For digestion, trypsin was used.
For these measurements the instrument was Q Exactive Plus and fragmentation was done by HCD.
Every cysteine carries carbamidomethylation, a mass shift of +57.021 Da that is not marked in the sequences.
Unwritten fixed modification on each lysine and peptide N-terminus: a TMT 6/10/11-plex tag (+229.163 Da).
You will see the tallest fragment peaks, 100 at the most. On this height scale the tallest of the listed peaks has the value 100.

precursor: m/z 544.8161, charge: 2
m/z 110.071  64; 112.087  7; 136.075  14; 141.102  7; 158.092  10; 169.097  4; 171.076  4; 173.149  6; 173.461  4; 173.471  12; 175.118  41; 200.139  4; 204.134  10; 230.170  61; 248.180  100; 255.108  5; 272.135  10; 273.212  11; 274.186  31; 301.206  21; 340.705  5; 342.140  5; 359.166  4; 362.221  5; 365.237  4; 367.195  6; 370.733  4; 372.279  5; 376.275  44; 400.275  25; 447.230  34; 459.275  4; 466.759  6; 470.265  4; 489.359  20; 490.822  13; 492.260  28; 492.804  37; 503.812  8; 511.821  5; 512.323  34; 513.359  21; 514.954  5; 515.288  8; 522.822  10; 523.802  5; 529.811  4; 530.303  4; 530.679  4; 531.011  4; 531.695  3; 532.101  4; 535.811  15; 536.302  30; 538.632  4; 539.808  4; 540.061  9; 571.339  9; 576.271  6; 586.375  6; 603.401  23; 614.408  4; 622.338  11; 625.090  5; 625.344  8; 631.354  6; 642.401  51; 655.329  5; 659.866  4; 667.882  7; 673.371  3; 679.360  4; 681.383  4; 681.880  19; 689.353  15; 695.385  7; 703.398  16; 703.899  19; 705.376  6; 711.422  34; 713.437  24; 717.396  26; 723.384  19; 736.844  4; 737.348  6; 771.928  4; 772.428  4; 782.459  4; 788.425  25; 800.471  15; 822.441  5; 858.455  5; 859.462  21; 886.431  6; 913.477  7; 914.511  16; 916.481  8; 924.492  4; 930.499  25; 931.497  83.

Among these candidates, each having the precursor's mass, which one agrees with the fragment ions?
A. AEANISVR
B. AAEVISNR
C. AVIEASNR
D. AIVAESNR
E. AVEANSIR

C; AVIEASNR. Matched b and y fragment ions: 5 for A, 7 for B, 12 for C, 8 for D and 6 for E.

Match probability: 0.99
Assignments:
y(1) 175.118
y(4) 447.230
y(5) 576.271
y(6) 689.353
y(7) 788.425
b(1) 301.206
b(2) 400.275
b(3) 513.359
b(4) 642.401
b(5) 713.437
b(6) 800.471
b(7) 914.511
y(1)-NH3 158.092
y(2)-NH3 272.135
y(3)-NH3 359.166
b(6)-H2O 782.459
a(1) 273.212
a(2) 372.279
a(4) 614.408
precursor-H2O++ 535.811
precursor-NH3++ 536.302
immonium R-NH3 112.087
intact tag 230.170